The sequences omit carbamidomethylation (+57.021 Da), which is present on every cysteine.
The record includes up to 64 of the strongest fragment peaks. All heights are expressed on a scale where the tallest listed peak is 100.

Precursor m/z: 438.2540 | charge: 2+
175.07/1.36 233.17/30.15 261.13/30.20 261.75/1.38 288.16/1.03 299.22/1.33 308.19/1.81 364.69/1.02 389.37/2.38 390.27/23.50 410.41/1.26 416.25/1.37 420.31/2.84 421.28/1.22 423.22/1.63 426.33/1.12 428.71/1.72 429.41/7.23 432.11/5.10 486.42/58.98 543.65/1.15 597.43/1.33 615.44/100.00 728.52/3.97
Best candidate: FLEPTLR (0.90)
Modifications: none | Elemental formula: C41H66N10O11 | Theoretical neutral mass: 874.4913 Da | Explained intensity: 91%
Assigned peaks:
175.07/1.36(none) 233.17/30.15(a(2)) 261.13/30.20(b(2)) 261.75/1.38(none) 288.16/1.03(none) 299.22/1.33(none) 308.19/1.81(none) 364.69/1.02(none) 389.37/2.38(y(3)) 390.27/23.50(b(3)) 410.41/1.26(none) 416.25/1.37(none) 420.31/2.84(none) 421.28/1.22(none) 423.22/1.63(none) 426.33/1.12(none) 428.71/1.72(none) 429.41/7.23(precursor-18^2) 432.11/5.10(none) 486.42/58.98(y(4)) 543.65/1.15(none) 597.43/1.33(none) 615.44/100.00(y(5)) 728.52/3.97(y(6))

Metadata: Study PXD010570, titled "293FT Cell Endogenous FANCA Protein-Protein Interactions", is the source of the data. Origin (species): Homo sapiens. Experimental condition: strain: 293FT; material: cell lysate immunoprecipitate; extract: co-immunoprecipitation, in-gel tryptic digest. Expect fragment mass errors of up to 0.5 m/z.